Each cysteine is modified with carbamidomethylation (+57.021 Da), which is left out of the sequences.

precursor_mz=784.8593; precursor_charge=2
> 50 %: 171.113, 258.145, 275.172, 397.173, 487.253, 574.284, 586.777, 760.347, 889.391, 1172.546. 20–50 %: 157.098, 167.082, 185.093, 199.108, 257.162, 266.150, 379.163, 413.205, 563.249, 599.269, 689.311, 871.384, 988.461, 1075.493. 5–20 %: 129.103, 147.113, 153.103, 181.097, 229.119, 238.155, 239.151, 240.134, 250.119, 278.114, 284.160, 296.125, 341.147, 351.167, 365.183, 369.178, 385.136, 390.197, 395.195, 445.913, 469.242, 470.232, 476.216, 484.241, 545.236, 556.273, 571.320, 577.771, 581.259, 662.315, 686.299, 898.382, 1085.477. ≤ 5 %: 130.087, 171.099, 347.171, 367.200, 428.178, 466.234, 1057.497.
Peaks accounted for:
y1 +K 147.113
y2 +Q 275.172
y3 +D 390.197
y4 +P 487.253
y5 +S 574.284
y6 +D 689.311
y7 +A 760.347
y8 +E 889.391
y9 +V 988.461
y10 +S 1075.493
y11 +P 1172.546
y11 2+ 586.777
b3 +[-17.0265]-QSP 296.125
b4 +T 397.173
b6 +PS 581.259
y1-H2O 129.103
y1-NH3 130.087
y2-H2O 257.162
y2-NH3 258.145
y4-H2O 469.242
y4-NH3 470.232
y5-H2O 556.273
y8-H2O 871.384
y11-H2O 2+ 577.771
b3-H2O 278.114
b4-H2O 379.163
b5-H2O 476.216
b6-H2O 563.249
b7-H2O 662.315
a4 369.178
internal SP-CO 157.098
internal SP-H2O 167.082
internal PT-CO 171.113
internal PT-H2O 181.097
internal SP 185.093
internal PT 199.108
internal VE 229.119
internal PSV-H2O 266.150
internal PSV 284.160
internal PDQ 341.147
internal PSVE 413.205
internal SPDQ 428.178
internal PSVEA 484.241
internal PSVEAD 599.269
Sequence: [-17.0265]-QSPTPSVEADSPDQK (secure, 99%)
Error: +2.5 ppm | Explained intensity: 89% | Neutral mass: 1567.704 Da | Order not shown by the fragments: Q1-P3

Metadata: The sample was prepared from Homo sapiens. Spectra were acquired by HCD fragmentation.